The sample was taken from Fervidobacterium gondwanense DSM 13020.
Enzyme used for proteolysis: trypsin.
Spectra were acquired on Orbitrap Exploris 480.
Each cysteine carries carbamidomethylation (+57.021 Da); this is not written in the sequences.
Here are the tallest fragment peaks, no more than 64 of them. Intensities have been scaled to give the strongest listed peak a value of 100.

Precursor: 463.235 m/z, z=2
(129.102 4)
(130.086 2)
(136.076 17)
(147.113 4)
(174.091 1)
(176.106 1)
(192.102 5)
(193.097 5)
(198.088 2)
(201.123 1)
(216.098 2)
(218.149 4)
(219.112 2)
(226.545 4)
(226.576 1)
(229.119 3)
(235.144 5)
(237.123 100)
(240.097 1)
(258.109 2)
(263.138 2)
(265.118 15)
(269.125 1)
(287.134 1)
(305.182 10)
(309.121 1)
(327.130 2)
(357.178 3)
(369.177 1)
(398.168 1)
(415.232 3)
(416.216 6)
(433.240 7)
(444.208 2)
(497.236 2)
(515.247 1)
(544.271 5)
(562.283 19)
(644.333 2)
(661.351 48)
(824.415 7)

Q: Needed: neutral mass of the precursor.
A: M = (m/z − 1.00728) × 2 = 924.455 Da.

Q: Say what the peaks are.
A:
  129.10 y1-H2O
  130.09 y1-NH3
  136.08 Imm-Y
  147.11 y1
  198.09 QS-H2O internal
  201.12 y2-NH3
  216.10 QS internal
  218.15 y2
  229.12 VE internal
  235.14 YV-CO internal
  237.12 a2
  240.10 EQ-H2O internal
  258.11 EQ internal
  263.14 YV internal
  265.12 b2
  269.13 QSA-H2O internal
  287.13 QSA internal
  305.18 y3
  357.18 VEQ internal
  415.23 y4-H2O
  416.22 y4-NH3
  433.24 y4
  444.21 VEQS internal
  544.27 y5-H2O
  562.28 y5
  661.35 y6
  824.42 y7

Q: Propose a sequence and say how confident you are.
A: TYVEQSAK, probability 99%